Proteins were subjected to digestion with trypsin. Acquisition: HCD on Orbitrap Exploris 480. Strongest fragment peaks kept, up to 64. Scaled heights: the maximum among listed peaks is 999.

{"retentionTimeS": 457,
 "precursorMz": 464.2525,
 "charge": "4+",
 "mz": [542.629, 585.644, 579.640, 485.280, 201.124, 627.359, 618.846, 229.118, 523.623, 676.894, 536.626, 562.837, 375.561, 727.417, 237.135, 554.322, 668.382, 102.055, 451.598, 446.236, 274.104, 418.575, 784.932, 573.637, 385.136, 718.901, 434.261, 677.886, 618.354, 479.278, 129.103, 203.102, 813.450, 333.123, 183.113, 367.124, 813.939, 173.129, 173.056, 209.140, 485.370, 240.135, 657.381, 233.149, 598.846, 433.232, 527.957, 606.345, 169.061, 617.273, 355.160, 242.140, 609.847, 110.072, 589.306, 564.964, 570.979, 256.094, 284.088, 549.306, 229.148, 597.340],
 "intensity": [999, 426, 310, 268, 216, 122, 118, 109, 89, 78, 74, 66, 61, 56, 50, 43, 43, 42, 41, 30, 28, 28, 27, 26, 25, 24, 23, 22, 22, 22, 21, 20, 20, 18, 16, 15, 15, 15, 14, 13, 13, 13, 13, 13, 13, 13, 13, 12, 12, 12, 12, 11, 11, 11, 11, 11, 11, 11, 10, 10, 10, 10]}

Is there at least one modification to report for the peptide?
No.

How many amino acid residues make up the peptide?
Number of residues: 17.

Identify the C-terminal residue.
Arginine, written R.

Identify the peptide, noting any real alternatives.
VEGDTVETRPIAGTRPR [very strong]

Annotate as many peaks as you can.
Imm-E (102.06), int. GD (173.06), a2 (201.12), b2 (229.12), int. GDT-H2O (256.09), int. GDT (274.10), y10^3+ (375.56), y11^3+ (418.58), y8^2+ (434.26), y12^3+ (451.60), y13^3+ (485.28), y14^3+ (523.62), y15^3+ (542.63), y10-NH3^2+ (554.32), y10^2+ (562.84), y16^3+ (585.64), y11-H2O^2+ (618.35), y11-NH3^2+ (618.85), y11^2+ (627.36), y6 (657.38), y12-NH3^2+ (668.38), y12^2+ (676.89), y13-NH3^2+ (718.90), y13^2+ (727.42), y14^2+ (784.93)

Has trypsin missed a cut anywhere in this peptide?
Missed sites: 0.

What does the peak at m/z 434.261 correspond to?
m/z 434.261, ion y8^2+, the last 8 residues (PIAGTRPR), charge 2+.

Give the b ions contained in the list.
b2.

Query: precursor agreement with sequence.
That is an error of +2.9 ppm, since the calculated m/z is 464.2512.